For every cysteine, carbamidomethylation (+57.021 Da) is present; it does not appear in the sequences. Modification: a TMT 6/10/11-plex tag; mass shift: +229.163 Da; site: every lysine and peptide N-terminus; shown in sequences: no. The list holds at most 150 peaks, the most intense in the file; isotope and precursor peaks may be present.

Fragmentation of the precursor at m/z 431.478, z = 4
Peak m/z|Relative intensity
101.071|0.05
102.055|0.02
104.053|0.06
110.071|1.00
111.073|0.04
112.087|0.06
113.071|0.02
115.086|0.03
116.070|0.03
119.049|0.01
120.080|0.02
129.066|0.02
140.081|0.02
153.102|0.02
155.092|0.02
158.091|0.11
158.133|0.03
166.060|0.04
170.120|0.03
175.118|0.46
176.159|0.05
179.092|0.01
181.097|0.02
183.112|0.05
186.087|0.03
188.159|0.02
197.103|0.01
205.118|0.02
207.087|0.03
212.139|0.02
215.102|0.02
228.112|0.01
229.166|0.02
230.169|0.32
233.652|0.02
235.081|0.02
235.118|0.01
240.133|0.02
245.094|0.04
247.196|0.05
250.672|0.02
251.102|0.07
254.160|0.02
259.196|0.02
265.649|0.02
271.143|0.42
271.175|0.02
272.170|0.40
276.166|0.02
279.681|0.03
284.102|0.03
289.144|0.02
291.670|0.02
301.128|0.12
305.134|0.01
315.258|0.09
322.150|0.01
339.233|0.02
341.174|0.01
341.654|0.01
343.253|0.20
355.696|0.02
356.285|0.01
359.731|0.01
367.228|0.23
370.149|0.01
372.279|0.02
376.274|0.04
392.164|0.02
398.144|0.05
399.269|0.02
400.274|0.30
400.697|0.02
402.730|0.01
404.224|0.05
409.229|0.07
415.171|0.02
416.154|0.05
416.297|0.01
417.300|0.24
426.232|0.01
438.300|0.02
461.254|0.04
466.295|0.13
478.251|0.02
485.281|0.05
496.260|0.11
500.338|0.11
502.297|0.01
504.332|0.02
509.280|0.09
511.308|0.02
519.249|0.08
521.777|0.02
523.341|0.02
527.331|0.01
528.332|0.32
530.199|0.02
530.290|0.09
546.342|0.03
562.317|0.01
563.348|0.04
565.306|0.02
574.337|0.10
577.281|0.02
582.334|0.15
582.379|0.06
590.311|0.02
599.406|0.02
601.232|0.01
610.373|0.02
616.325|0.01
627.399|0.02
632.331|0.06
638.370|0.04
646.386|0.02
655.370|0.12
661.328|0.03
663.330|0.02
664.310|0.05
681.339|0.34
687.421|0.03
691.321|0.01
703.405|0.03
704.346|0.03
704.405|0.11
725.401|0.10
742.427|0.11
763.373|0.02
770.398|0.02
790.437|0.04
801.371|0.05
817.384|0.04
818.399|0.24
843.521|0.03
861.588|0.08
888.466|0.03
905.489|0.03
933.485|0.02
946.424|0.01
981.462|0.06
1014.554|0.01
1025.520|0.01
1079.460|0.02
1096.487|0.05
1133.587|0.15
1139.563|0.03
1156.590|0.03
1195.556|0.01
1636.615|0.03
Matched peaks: 101.07 [imm. Q] | 110.07 [imm. H] | 111.07 [imm. H 13C] | 112.09 [imm. R-NH3] | 158.09 [y1-NH3] | 175.12 [y1] | 186.09 [internal GQ] | 205.12 [y3 2+] | 215.10 [internal VD] | 230.17 [intact tag] | 235.12 [internal HP] | 254.16 [y2-H2O] | 272.17 [y2] | 301.13 [internal YH] | 315.26 [a1] | 322.15 [internal SHP] | 341.17 [y6 2+] | 343.25 [b1] | 372.28 [a2] | 400.27 [b2] | 400.70 [y7-H2O 2+] | 409.23 [y3] | 415.17 [internal YHN] | 416.15 [internal DYH] | 478.25 [y4-H2O] | 496.26 [y4] | 500.34 [a3] | 511.31 [b3-NH3] | 521.78 [b7 2+] | 528.33 [b3] | 530.20 [internal DYHN] | 599.41 [a4] | 610.37 [b4-NH3] | 627.40 [b4] | 663.33 [y6-H2O] | 664.31 [y6-NH3] | 681.34 [y6] | 725.40 [b5-NH3] | 742.43 [b5] | 801.37 [y7-NH3] | 818.40 [y7] | 888.47 [b6-NH3] | 905.49 [b6] | 981.46 [y8] | 1025.52 [b7-NH3] | 1079.46 [y9-NH3] | 1096.49 [y9] | 1139.56 [b8-NH3] | 1156.59 [b8] | 1195.56 [y10]
Interpretation: IGQVDYHNASHPR - 0.99
PTMs: only the fixed ones
Calculated mass: 1721.8801 Da
Matched intensity: 56%
Cleavages seen: 12 of 12
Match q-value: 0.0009
Species: Nematostella vectensis
Measured neutral mass: 1721.883 Da

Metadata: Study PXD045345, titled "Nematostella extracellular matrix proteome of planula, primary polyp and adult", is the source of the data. The biological source of the sample is Nematostella vectensis. Recorded for this sample: material: decellularized mesoglea (extracellular matrix). The digesting enzyme was trypsin. The instrument used was Q Exactive.